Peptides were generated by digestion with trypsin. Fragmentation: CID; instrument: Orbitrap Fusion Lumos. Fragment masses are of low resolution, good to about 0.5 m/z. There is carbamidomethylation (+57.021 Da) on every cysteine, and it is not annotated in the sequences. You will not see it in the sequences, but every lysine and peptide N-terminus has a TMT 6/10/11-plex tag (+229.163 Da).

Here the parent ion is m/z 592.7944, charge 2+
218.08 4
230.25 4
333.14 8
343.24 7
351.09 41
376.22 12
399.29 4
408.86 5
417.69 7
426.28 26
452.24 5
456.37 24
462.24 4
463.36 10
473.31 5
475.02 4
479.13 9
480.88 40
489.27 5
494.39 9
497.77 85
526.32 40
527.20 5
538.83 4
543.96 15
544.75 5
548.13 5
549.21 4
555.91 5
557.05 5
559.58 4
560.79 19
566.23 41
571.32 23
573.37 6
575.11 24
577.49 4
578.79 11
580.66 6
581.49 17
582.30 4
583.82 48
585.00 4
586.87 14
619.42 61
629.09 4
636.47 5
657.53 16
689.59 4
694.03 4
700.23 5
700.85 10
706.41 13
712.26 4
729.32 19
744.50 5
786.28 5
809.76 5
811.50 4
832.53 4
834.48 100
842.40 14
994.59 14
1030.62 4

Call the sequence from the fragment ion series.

Charge 2+ and m/z 592.7944 put the neutral mass of the precursor at 1183.574 Da.

y series, read from the C-terminus, beginning at water plus a proton (19.018):
y? 351.09: +332.07 = a stretch of undetermined residues
y? 479.13: +128.04 = Q
y? 566.23: +87.10 = S
y? 729.32: +163.09 = Y
y? 842.40: +113.08 = L/I
Spacing between the final y ion and MH+: 342.18 = L/I with the terminal +229.16

Take a proton (1.007) as the start and read the b series from the N-terminus:
b1 343.24: +342.23 = L/I with the terminal +229.16
b2 456.37: +113.13 = L/I
b3 619.42: +163.05 = Y
b4 706.41: +86.99 = S
b5 834.48: +128.07 = Q
b6 994.59: +160.11 = C(+57.02)
Gap between the last b ion and the whole peptide (MH+, less water): 171.98 = a gap, perhaps A + T, or D + G

Partial sequence: LLYSQC[gap 171.98]. L stands for leucine or isoleucine, which have the same mass.

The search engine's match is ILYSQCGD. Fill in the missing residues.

- GD: calculated 172.048, observed 171.98
The peptide's calculated mass is 1183.575 Da.

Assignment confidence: 0.99
Annotated peaks: [(333.14, "y(3)-18"), (343.24, "b(1)"), (351.09, "y(3)"), (456.37, "b(2)"), (462.24, "y(4)-17"), (479.13, "y(4)"), (548.13, "y(5)-18"), (566.23, "y(5)"), (583.82, "p-18^2"), (619.42, "b(3)"), (706.41, "b(4)"), (712.26, "y(6)-17"), (729.32, "y(6)"), (834.48, "b(5)"), (842.40, "y(7)"), (994.59, "b(6)")]